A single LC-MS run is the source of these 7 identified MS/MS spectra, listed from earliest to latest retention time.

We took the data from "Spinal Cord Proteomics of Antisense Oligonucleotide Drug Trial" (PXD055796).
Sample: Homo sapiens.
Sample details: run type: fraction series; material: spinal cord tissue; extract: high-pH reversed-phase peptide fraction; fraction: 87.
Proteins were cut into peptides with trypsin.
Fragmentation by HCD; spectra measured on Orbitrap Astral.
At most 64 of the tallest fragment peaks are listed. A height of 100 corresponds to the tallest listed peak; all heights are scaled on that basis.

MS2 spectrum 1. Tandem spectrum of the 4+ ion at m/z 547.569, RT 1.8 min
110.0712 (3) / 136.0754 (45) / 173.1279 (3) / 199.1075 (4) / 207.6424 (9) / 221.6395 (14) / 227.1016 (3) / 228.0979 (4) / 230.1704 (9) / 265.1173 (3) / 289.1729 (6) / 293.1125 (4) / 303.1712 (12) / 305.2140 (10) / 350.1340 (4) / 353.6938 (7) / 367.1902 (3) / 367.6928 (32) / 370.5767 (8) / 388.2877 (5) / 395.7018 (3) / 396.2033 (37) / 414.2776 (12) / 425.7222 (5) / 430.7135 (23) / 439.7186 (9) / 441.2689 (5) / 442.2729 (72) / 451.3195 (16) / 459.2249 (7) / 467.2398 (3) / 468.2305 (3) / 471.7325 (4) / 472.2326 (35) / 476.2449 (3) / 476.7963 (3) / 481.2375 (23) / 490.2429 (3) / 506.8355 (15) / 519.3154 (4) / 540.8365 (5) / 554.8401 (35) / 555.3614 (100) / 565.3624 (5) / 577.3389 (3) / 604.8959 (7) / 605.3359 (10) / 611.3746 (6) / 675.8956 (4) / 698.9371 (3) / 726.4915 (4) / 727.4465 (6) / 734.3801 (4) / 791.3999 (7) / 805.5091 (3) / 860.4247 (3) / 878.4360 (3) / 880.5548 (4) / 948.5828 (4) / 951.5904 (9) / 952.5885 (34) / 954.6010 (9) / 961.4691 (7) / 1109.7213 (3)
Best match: (+304.21)-HYEGSTVPEK(+304.21)K(+304.21)
Probability correct: 99%
Modifications: a TMTpro tag on the N-terminus, a TMTpro tag on K10 and a TMTpro tag on K11
Explained intensity: 67%
Peak labels: 110.0712: H immonium, 136.0754: Y immonium, 199.1075: int PE-CO, 221.6395: b(1)^2, 227.1016: int PE, 265.1173: int YE-CO, 293.1125: int YE, 303.1712: b(2)^2, 305.2140: intact tag, 350.1340: int YEG, 367.6928: b(3)^2, 370.5767: y(4)^3, 396.2033: b(4)^2, 414.2776: a(1), 430.7135: b(5)-H2O^2, 439.7186: b(5)^2, 442.2729: b(1), 451.3195: y(1), 481.2375: b(6)-H2O^2, 490.2429: b(6)^2, 506.8355: y(3)^2, 555.3614: y(4)^2, 577.3389: a(2), 604.8959: y(5)^2, 605.3359: b(2), 698.9371: y(7)^2, 727.4465: y(8)^2, 734.3801: b(3), 791.3999: b(4), 860.4247: b(5)-H2O, 878.4360: b(5), 961.4691: b(6)-H2O, 1109.7213: y(4)

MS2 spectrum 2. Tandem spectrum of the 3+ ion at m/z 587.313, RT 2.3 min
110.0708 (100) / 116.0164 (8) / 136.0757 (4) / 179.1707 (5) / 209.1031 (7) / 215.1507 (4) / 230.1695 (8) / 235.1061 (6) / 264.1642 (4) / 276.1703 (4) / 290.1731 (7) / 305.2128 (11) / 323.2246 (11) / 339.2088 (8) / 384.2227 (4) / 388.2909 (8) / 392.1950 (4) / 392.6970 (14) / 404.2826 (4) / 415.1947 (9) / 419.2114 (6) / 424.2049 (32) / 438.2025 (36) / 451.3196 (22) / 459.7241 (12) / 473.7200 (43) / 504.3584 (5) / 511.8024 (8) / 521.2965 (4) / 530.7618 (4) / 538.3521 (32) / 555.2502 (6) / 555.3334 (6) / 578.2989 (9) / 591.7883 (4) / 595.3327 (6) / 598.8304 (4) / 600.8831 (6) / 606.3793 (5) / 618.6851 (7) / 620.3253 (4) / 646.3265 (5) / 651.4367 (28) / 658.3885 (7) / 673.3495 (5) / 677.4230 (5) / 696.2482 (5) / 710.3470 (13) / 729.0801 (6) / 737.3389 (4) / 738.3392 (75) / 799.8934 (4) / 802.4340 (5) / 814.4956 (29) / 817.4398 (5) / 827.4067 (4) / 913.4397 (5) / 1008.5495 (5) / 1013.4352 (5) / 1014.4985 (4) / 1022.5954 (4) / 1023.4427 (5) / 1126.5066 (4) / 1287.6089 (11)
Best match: (+304.21)-TDGC(+57.02)HAYLSK(+304.21)
Probability correct: 99%
Modifications: a TMTpro tag on the N-terminus, carbamidomethylation on C4 and a TMTpro tag on K10
Explained intensity: 59%
Peak labels: 110.0708: H immonium, 136.0757: Y immonium, 209.1031: int HA, 235.1061: int AY, 305.2128: intact tag, 438.2025: b(5)^2, 451.3196: y(1), 473.7200: b(6)^2, 511.8024: y(6)^2, 521.2965: b(2), 538.3521: y(2), 555.2502: b(7)^2, 620.3253: y(8)^2, 651.4367: y(3), 710.3470: a(4), 738.3392: b(4), 814.4956: y(4), 1022.5954: y(6)

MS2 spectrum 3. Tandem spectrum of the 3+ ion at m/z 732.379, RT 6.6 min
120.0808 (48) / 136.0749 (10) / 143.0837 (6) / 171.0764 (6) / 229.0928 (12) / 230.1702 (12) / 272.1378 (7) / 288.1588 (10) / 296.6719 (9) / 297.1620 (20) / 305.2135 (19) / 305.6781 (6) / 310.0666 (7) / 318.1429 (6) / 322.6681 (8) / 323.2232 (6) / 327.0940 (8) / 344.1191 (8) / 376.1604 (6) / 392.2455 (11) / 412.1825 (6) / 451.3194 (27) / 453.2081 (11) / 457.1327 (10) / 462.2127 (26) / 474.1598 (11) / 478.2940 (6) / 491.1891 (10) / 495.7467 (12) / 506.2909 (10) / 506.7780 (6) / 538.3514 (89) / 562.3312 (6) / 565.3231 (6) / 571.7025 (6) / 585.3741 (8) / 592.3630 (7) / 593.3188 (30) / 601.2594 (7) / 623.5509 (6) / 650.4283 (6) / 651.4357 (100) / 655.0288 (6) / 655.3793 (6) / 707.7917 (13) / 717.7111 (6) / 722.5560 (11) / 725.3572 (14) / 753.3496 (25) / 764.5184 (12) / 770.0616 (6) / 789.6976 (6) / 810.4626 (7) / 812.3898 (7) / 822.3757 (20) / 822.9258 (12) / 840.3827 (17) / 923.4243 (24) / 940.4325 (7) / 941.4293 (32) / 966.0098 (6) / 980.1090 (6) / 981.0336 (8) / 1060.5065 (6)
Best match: (+304.21)-SNSC(+57.02)STFNNDILSK(+304.21)
Probability correct: 99%
Modifications: a TMTpro tag on the N-terminus, carbamidomethylation on C4 and a TMTpro tag on K14
Explained intensity: 60%
Peak labels: 120.0808: F immonium, 229.0928: int NN, 305.2135: intact tag, 344.1191: int NND, 376.1604: int FNN, 392.2455: b(1), 451.3194: y(1), 478.2940: a(2), 491.1891: int FNND, 506.2909: b(2), 538.3514: y(2), 565.3231: a(3), 593.3188: b(3), 651.4357: y(3), 725.3572: a(4), 753.3496: b(4), 764.5184: y(4), 812.3898: a(5), 822.3757: b(5)-H2O, 840.3827: b(5), 923.4243: b(6)-H2O, 941.4293: b(6)

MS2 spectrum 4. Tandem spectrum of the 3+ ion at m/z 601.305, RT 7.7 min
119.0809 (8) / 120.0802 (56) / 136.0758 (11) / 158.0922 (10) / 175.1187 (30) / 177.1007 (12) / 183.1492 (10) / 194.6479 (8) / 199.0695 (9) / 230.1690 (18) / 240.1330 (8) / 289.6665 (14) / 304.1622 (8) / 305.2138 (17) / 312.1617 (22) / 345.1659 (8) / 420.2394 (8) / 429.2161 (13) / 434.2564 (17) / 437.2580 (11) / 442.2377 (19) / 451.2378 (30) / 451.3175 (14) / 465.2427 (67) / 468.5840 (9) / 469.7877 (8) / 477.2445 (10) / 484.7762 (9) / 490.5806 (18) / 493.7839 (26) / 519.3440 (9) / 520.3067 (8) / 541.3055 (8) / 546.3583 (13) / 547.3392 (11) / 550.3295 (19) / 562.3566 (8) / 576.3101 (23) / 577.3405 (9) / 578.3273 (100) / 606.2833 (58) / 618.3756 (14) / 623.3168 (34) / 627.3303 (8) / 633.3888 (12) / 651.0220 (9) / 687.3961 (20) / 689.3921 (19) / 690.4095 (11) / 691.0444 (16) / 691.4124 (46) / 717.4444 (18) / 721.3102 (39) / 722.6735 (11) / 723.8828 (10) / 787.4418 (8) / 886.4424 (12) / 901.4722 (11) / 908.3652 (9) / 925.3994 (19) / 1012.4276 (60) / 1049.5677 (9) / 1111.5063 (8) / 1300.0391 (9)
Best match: (+304.21)-C(+57.02)LLVSGFDSQSER
Probability correct: 99%
Modifications: a TMTpro tag on the N-terminus and carbamidomethylation on C1
Explained intensity: 46%
Peak labels: 120.0802: F immonium, 158.0922: y(1)-NH3, 175.1187: y(1), 304.1622: y(2), 305.2138: intact tag, 465.2427: b(1), 550.3295: a(2), 578.3273: b(2), 606.2833: y(5), 691.4124: b(3), 721.3102: y(6), 908.3652: y(8)-NH3, 925.3994: y(8), 1012.4276: y(9), 1111.5063: y(10)

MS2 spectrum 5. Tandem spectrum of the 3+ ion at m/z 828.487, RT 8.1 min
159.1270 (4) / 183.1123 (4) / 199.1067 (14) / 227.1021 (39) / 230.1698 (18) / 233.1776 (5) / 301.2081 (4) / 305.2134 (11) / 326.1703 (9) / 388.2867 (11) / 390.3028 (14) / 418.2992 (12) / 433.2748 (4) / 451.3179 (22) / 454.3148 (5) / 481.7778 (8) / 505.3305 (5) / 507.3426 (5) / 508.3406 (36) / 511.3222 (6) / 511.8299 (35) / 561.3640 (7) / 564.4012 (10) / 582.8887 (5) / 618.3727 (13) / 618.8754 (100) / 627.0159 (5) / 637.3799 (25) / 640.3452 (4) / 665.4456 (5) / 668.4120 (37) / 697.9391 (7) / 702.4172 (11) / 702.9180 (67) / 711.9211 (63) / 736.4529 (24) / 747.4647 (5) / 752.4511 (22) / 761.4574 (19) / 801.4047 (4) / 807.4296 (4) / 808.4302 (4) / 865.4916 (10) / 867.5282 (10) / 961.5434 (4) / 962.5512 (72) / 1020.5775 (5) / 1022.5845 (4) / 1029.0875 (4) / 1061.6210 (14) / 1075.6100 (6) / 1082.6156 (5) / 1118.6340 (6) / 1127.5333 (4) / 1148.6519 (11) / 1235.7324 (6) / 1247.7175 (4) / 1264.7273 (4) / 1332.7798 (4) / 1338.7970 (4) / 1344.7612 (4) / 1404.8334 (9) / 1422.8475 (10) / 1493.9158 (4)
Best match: (+304.21)-IK(+304.21)GDVDVSVPEVEGK(+304.21)
Probability correct: 99%
Modifications: a TMTpro tag on the N-terminus, a TMTpro tag on K2 and a TMTpro tag on K15
Explained intensity: 77%
Peak labels: 199.1067: int PE-CO, 227.1021: int PE, 305.2134: intact tag, 326.1703: int VPE, 390.3028: a(1), 418.2992: b(1), 451.3179: y(1), 454.3148: b(3)^2, 481.7778: y(6)^2, 508.3406: y(2), 511.8299: b(4)^2, 561.3640: b(5)^2, 618.8754: b(6)^2, 637.3799: y(3), 668.4120: b(7)^2, 702.9180: b(8)-H2O^2, 711.9211: b(8)^2, 736.4529: y(4), 752.4511: b(9)-H2O^2, 761.4574: b(9)^2, 808.4302: y(13)-H2O^2, 865.4916: y(5), 962.5512: y(6), 1061.6210: y(7), 1148.6519: y(8), 1247.7175: y(9), 1404.8334: b(8)-H2O, 1422.8475: b(8)

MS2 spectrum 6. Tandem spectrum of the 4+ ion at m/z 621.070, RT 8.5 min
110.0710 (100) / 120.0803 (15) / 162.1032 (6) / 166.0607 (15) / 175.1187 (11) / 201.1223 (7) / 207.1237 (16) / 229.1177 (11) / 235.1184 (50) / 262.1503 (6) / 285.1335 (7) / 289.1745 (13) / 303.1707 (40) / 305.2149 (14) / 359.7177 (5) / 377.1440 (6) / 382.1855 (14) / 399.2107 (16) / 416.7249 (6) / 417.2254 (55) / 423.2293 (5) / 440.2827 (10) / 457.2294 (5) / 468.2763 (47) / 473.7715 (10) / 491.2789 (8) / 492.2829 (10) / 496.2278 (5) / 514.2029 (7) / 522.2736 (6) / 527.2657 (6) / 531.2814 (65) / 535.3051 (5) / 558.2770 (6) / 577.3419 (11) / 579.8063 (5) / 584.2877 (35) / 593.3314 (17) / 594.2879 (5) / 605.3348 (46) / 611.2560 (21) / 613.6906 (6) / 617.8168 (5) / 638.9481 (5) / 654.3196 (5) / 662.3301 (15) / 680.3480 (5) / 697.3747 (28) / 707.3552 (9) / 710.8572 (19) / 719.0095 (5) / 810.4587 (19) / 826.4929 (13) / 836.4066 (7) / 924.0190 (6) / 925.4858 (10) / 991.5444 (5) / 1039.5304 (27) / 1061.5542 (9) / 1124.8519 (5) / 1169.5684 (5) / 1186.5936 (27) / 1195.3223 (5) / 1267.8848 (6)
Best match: (+304.21)-YHIDLDPHFNDILGQHSR
Probability correct: 99%
Modifications: a TMTpro tag on the N-terminus
Explained intensity: 83%
Peak labels: 110.0710: H immonium, 120.0803: F immonium, 175.1187: y(1), 201.1223: int ID-CO, 207.1237: int PH-CO, 229.1177: int ID, 235.1184: int PH, 262.1503: y(2), 285.1335: int HF, 303.1707: b(2)^2, 305.2149: intact tag, 359.7177: b(3)^2, 377.1440: int FND, 382.1855: y(3)-NH3, 399.2107: y(3), 417.2254: b(4)^2, 440.2827: a(1), 457.2294: int IDLD, 468.2763: b(1), 473.7715: b(5)^2, 496.2278: int PHFN, 514.2029: int HFND, 522.2736: b(6)-H2O^2, 527.2657: y(4), 531.2814: b(6)^2, 577.3419: a(2), 579.8063: b(7)^2, 584.2877: y(5), 605.3348: b(2), 611.2560: int PHFND, 662.3301: y(11)^2, 680.3480: y(6)-NH3, 697.3747: y(6), 710.8572: y(12)^2, 810.4587: y(7), 836.4066: b(11)^2, 925.4858: y(8), 1039.5304: y(9), 1061.5542: b(6), 1169.5684: y(10)-NH3, 1186.5936: y(10)

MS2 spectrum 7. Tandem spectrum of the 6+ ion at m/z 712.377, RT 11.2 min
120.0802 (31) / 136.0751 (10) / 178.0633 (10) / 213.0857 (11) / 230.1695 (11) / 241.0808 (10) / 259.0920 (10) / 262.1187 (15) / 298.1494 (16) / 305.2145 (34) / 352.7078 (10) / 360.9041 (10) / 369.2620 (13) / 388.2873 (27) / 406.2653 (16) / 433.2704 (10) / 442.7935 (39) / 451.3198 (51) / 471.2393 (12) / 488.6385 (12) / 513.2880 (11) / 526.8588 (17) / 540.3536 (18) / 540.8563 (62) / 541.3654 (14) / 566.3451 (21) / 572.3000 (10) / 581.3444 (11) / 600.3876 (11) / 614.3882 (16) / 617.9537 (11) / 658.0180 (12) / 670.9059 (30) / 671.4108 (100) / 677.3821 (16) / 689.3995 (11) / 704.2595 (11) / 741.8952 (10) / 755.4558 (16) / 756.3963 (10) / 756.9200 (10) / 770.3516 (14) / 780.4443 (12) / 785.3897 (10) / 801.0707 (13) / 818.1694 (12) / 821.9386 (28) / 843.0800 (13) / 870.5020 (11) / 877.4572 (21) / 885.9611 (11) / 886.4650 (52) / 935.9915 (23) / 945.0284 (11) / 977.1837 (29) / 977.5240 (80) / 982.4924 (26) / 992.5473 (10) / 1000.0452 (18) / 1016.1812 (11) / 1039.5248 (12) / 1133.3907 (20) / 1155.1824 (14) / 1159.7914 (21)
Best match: (+304.21)-K(+304.21)FPVFNPATEEELC(+57.02)QVEEGDK(+304.21)EDVDK(+304.21)
Probability correct: 99%
Modifications: a TMTpro tag on the N-terminus, a TMTpro tag on K1, carbamidomethylation on C14, a TMTpro tag on K21 and a TMTpro tag on K26
Explained intensity: 47%
Peak labels: 120.0802: F immonium, 241.0808: int EE-H2O, 259.0920: int EE, 262.1187: int FN, 305.2145: intact tag, 369.2620: b(1)^2, 442.7935: b(2)^2, 451.3198: y(1), 540.8563: b(4)^2, 566.3451: y(2), 614.3882: b(5)^2, 671.4108: b(6)^2, 677.3821: int DK(+304.21)E, 755.4558: b(8)^2, 780.4443: y(4), 801.0707: y(15)^3, 821.9386: y(9)^2, 870.5020: b(10)^2, 877.4572: y(10)-H2O^2, 886.4650: y(10)^2, 935.9915: y(11)^2